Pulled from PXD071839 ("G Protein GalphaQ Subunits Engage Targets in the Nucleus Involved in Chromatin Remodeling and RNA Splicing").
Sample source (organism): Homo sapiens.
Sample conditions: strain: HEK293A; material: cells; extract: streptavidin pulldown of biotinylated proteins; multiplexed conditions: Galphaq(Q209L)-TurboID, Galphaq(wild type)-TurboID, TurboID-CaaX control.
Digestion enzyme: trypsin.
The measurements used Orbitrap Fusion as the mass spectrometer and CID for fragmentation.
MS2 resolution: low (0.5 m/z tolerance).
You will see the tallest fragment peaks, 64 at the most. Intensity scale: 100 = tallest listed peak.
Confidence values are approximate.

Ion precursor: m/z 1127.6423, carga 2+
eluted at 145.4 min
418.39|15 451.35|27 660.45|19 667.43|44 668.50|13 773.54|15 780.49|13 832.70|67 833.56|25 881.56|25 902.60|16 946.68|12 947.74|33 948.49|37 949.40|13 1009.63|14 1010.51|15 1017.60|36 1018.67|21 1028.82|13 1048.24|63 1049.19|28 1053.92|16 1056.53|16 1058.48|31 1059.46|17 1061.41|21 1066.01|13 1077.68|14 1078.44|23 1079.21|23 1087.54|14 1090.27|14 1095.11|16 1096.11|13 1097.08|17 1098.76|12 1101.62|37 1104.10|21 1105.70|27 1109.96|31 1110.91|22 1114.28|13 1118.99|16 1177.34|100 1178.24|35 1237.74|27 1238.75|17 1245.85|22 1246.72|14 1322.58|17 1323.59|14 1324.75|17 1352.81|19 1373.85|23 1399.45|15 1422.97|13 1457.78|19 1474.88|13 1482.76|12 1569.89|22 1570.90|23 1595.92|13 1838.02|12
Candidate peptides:
#1 [TMTpro]-ILELEDDIQTISEK[TMTpro] (prob. 0.99)
Formula: C87[13C]14H170N18[15N]4O34
Theoretical neutral mass: 2253.2601 Da
Mass error: +4.4 ppm
Share of listed intensity explained: 35%
Bond coverage: 10 of 13
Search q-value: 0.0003
Taxon: Homo sapiens
Observed mass: 2253.270 Da
Identified fragments: 667.43 (y3); 1017.60 (b6); 1105.70 (y7-NH3); 1237.74 (y8); 451.35 (y1); 881.56 (y5); 1570.90 (b11-NH3); 1373.85 (b9); 1245.85 (b8); 1569.89 (b11-H2O); 1018.67 (b6 13C); 1457.78 (b10-NH3); 1352.81 (y9); 660.45 (b3); 1238.75 (y8 13C); 902.60 (b5); 1118.99 (precursor-H2O(2+)); 418.39 (b1); 773.54 (b4); 1009.63 (y6); 1246.72 (b8 13C); 780.49 (y4); 1474.88 (b10); 668.50 (y3 13C)